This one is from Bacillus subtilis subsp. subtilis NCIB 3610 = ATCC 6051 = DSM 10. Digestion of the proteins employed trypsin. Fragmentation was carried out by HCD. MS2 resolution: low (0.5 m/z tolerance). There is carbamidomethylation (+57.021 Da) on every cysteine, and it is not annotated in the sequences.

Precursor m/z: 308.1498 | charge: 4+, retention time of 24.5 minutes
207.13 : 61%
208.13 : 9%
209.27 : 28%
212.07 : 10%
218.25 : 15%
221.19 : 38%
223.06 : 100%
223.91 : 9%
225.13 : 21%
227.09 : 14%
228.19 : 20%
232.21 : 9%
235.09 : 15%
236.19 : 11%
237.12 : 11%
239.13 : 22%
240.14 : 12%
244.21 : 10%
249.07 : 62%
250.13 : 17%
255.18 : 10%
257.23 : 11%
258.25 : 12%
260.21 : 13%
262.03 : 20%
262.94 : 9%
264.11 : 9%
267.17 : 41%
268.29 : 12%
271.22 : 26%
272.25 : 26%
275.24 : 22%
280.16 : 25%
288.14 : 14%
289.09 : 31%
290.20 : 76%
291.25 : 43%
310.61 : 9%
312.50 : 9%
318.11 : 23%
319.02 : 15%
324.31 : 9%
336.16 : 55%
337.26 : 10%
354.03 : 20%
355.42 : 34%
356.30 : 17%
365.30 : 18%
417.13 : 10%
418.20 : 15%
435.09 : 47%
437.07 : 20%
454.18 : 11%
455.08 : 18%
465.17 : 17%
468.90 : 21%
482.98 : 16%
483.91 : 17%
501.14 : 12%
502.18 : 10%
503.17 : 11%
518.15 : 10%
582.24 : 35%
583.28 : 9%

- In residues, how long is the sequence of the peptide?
  It contains 9 residues.

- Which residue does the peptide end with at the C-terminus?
  Lysine, written K.

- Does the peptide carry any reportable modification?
  No reportable modification.

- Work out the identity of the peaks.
  y2 +KK: 275.24
y3 +C: 435.09
y4 +F: 582.24
y5^2 +F: 365.30
b4: 501.14
a2: 249.07
y4 isotope: 583.28

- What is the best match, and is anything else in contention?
  FEHSFFCKK, 0.99

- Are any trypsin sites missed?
  Yes, 1; the enzyme did not cut after K8.

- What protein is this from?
  Sulfate adenylyltransferase (sat, O34764), residues 313 to 321.